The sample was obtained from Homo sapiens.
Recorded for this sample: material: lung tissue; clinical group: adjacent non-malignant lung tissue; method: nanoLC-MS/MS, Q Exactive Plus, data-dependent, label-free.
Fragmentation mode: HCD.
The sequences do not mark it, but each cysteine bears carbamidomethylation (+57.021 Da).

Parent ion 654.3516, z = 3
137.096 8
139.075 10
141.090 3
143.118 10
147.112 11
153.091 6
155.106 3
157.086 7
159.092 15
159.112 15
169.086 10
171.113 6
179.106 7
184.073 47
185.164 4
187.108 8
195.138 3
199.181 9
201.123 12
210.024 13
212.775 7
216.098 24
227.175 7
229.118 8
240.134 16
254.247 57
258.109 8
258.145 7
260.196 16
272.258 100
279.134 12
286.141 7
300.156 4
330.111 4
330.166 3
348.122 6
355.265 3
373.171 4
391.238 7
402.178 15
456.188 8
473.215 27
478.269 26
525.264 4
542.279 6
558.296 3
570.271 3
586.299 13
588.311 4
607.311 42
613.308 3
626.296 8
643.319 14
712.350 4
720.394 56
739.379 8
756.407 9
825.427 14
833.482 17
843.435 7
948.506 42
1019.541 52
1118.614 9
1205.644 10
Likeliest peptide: TNWAIGLSVADLIESMLK
Confidence in the match: high, 99%
Could also be: none in contention
Error: -0.5 ppm
Share of listed intensity explained: 63%
Protein: L-lactate dehydrogenase B chain (LDHB, P07195)
Protein positions: 249-266
Organism: Homo sapiens
Observed mass: 1960.033 Da
Explained peaks:
m/z 143.118: int. IG-CO
m/z 147.112: y1
m/z 159.092: imm(W)
m/z 159.112: int. SV-CO
m/z 171.113: int. IG
m/z 187.108: int. SV
m/z 199.181: int. LI-CO
m/z 201.123: int. LS
m/z 216.098: b2
m/z 227.175: int. LI
m/z 229.118: int. DL
m/z 240.134: int. GLS-H2O
m/z 258.145: int. GLS
m/z 260.196: y2
m/z 286.141: int. VAD
m/z 300.156: int. ADL
m/z 330.111: int. ESM-H2O
m/z 330.166: int. IES
m/z 348.122: int. ESM
m/z 373.171: int. SVAD
m/z 391.238: y3
m/z 402.178: b3
m/z 456.188: b4-NH3
m/z 473.215: b4
m/z 478.269: y4
m/z 586.299: b5
m/z 607.311: y5
m/z 626.296: b6-NH3
m/z 643.319: b6
m/z 720.394: y6
m/z 739.379: b7-NH3
m/z 756.407: b7
m/z 825.427: b8-H2O
m/z 833.482: y7
m/z 843.435: b8
m/z 948.506: y8
m/z 1019.541: y9
m/z 1118.614: y10
m/z 1205.644: y11